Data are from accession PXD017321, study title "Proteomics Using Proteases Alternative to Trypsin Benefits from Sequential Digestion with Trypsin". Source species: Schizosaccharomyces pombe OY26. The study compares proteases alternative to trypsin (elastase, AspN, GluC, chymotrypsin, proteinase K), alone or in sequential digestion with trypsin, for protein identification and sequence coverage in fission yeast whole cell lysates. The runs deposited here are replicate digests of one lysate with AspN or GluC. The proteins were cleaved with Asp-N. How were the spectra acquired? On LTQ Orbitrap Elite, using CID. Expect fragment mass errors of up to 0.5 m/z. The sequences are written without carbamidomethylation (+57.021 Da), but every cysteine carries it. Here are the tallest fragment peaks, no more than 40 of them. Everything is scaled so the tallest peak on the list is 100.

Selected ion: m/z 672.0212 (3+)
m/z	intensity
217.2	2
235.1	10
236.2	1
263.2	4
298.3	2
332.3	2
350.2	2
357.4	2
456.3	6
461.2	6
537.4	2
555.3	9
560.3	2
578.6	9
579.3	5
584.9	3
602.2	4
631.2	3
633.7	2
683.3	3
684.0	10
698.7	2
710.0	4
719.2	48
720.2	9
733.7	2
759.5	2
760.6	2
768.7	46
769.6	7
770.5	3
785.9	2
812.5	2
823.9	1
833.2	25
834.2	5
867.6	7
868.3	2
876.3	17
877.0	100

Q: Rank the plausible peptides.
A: DFSEVAYETVLEKVTRK - 99%

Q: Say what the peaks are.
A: a2 at 235.1, b2 at 263.2, b3-H2O at 332.3, y11+++ at 456.3, b4-H2O at 461.2, b5-H2O at 560.3, y15+++ at 584.9, y10++ at 602.2, y12-H2O++ at 710.0, y12++ at 719.2, y13++ at 768.7, y14++ at 833.2, y15-H2O++ at 867.6, y15++ at 876.3

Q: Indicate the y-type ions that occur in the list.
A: y10, y11, y12, y13, y14 and y15.

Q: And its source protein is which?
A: Cofilin (cof1, P78929), residues 121 to 137.

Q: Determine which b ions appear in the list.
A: b2.